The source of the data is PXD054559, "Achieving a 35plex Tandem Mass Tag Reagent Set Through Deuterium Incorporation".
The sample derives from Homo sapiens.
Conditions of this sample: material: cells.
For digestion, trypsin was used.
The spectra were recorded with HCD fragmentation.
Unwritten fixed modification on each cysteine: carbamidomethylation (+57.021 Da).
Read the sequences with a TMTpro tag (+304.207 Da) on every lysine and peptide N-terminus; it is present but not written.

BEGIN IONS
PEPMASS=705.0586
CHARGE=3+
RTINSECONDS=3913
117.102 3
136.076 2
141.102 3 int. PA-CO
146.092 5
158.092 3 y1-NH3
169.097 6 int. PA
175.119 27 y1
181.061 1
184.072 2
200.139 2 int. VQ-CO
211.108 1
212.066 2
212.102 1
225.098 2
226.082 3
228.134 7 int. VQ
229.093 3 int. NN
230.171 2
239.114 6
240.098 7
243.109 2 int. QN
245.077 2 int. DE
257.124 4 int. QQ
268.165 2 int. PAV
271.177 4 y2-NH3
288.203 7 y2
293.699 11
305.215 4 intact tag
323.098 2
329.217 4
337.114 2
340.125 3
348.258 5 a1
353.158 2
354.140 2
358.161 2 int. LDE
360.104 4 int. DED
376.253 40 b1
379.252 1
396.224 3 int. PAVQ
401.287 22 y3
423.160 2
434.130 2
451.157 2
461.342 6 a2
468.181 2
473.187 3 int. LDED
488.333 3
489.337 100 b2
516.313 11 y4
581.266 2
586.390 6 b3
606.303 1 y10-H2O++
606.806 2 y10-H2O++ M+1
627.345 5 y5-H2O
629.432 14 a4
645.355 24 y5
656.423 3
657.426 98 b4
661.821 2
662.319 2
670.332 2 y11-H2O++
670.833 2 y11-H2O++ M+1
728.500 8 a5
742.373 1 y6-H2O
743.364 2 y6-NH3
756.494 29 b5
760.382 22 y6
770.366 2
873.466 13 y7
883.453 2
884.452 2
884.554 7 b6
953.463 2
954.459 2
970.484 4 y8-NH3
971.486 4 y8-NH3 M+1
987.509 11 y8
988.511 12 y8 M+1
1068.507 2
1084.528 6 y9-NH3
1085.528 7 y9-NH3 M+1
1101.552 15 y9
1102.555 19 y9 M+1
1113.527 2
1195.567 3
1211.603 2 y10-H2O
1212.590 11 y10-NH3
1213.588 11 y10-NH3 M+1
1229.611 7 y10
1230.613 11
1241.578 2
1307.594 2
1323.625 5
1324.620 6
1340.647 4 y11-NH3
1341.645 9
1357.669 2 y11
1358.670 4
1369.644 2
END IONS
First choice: ALPAVQQNNLDEDLIR (99%)
Chemical formula: C85[13C]7H154N24[15N]2O30; Monoisotopic mass: 2112.1500 Da; Precursor mass error: +1.9 ppm; Bonds covered: 15 of 15; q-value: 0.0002; Source protein: Ubiquitin-like modifier-activating enzyme 1 (UBA1, P22314); Species: Homo sapiens; Residues the ladder does not order: none